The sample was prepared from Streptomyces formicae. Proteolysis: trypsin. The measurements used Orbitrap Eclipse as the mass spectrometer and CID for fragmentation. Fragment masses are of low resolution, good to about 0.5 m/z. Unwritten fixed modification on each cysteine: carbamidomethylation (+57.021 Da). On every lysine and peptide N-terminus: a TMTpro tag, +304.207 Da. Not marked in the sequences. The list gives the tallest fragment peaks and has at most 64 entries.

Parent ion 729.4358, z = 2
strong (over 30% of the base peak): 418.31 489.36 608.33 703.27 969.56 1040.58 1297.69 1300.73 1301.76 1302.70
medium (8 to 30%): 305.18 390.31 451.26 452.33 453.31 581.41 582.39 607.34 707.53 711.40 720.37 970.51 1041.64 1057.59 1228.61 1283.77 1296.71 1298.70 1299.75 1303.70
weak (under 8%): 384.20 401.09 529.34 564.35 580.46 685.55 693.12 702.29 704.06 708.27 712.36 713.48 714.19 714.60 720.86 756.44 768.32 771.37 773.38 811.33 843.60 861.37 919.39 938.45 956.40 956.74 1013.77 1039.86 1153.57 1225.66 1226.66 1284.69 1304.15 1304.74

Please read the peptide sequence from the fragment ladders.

The precursor is at m/z 729.4358, its charge is 2+, and its neutral mass is 1456.857 Da.

Series: y; read from: C-terminus; start: water plus a proton (19.018):
y(n) 401.09: +382.07 = residues left unassigned
y(n) 702.29: +301.20 = a mass that would fit D + W
y(n) 773.38: +71.09 = A
y(n) 969.56: +196.18 = a mass that would fit P + V
y(n) 1040.58: +71.02 = A
Final y -> MH+: 417.28 = L/I with the terminal +304.21

b ladder (N-terminus first), start = proton (1.007):
b1 418.31: +417.30 = L/I with the terminal +304.21
b2 489.36: +71.05 = A
b4 685.55: +196.19 = a mass that would fit P + V
b6 843.60: +158.05 = a mass that would fit A + S, or G + T
b7 956.74: +113.14 = L/I
b8 1057.59: +100.85 = T
b10 1283.77: +226.18 = a mass that would fit E + P, or L/I + L/I
Spacing between the final b ion and MH+ minus water: 156.08 = R

Across the two ladders, b 843.60 to the complement of y 702.29: 87.02 = S

Putting the steps together: LA<gap 196.19>ASLT<gap 226.18>R. This is not a full sequence. Each L may be isoleucine.

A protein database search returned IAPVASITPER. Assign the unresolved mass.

196.19 = PV (calculated 196.121)
226.18 = PE (calculated 226.095)
The whole peptide comes to 1456.857 Da, against 1456.857 measured.

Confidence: 99%
Marked peaks:
y3-NH3+: 384.20
a1+: 390.31
y3+: 401.09
b1+: 418.31
b2+: 489.36
b4+: 685.55
y6+: 702.29
p-H2O++: 720.37
y7+: 773.38
b6+: 843.60
b7+: 956.74
y9+: 969.56
y9+ iso1: 970.51
y10+: 1040.58
y10+ iso1: 1041.64
b8+: 1057.59
b10+: 1283.77
b10+ iso1: 1284.69